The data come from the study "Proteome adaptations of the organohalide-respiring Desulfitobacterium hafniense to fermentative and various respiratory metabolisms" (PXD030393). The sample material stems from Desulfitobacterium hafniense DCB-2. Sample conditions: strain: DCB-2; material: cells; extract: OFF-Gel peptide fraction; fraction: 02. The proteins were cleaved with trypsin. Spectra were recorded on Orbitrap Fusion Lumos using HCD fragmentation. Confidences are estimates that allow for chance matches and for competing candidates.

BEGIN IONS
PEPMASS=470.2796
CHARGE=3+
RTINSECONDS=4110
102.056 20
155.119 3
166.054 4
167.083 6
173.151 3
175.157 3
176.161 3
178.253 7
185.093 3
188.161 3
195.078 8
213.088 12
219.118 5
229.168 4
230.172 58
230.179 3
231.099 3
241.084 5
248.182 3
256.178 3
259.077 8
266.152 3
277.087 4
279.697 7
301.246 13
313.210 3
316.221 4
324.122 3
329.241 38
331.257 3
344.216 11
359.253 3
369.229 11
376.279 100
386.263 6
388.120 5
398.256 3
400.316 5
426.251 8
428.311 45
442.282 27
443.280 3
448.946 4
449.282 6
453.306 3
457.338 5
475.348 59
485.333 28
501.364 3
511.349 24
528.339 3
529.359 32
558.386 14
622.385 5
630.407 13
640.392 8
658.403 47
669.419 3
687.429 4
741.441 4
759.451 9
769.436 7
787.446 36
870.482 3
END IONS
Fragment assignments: 376.28 (y1+) | 475.35 (y2+) | 230.17 (intact tag) | 658.40 (b4+) | 428.31 (b2+) | 329.24 (b1+) | 787.45 (b5+) | 529.36 (b3+) | 511.35 (b3-H2O+) | 102.06 (immonium E) | 558.39 (y3-CH4SO+) | 301.25 (a1+) | 630.41 (a4+) | 213.09 (TE-H2O internal) | 759.45 (a5+) | 640.39 (b4-H2O+) | 259.08 (EM[+15.9949]-H2O internal) | 769.44 (b5-H2O+) | 449.28 (precursor-CH4SO+++ isotope) | 400.32 (a2+) | 622.39 (y3+) | 457.34 (y2-H2O+) | 448.95 (precursor-CH4SO+++) | 687.43 (y4-CH4SO+) | 277.09 (EM[+15.9949] internal) | 501.36 (a3+) | 231.10 (TE internal) | 870.48 (b6-CH4SO+) | 359.25 (y1-NH3+)
Sequence: [+229.1629]-VVTEEM[+15.9949]VK[+229.1629]
How sure: 99%
Modifications: a TMT 6/10/11-plex tag on the N-terminus, oxidation on M6 and a TMT 6/10/11-plex tag on K8; Precursor mass error: +8.6 ppm; Share of listed intensity explained: 74%; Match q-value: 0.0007; Protein: Alanine dehydrogenase (Dhaf_2068, B8FRW7); Location: 249-256; Neutral mass: 1407.817 Da